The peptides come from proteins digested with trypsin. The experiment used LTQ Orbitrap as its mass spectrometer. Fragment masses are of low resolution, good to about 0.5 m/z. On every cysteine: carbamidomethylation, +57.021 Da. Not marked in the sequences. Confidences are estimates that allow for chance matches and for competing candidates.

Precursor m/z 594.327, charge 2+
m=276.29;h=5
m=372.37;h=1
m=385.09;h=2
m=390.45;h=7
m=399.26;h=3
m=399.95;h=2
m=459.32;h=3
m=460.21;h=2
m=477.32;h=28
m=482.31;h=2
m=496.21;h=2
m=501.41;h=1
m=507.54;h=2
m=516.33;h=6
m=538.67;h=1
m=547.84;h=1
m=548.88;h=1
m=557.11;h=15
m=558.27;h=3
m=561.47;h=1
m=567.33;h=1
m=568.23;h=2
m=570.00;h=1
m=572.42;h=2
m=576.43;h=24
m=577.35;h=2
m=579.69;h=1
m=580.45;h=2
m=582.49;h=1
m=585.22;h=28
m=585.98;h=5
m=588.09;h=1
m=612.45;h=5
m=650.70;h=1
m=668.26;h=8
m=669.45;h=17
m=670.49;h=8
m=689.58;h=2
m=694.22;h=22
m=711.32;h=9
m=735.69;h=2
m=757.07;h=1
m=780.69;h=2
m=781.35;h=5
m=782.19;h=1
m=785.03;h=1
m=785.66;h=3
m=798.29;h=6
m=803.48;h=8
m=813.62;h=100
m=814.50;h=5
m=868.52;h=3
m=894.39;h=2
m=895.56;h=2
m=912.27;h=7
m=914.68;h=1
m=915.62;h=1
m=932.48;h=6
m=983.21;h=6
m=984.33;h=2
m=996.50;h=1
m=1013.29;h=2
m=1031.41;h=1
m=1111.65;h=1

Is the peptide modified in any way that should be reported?
No, none.

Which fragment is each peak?
276.29 y2 +TR, 390.45 y3 +N, 477.32 y4 +S, 576.43 y5 +V, 803.48 y7 +NL, 932.48 y8 +E, 516.33 y9 2+ +V, 385.09 b4, 612.45 b6 +NL, 711.32 b7 +V, 459.32 y4-H2O, 785.66 y7-H2O, 557.11 y10-H2O 2+, 482.31 b5-NH3, 781.35 b8-NH3, 585.22 precursor-H2O 2+, 577.35 y5 isotope, 782.19 b8-NH3 isotope

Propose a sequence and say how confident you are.
GVVENLVSNTR [almost certain]

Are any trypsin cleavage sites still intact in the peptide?
No.

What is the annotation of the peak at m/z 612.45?
The peak at m/z 612.45 is b6: the first 6 residues (GVVENL), charge 1+.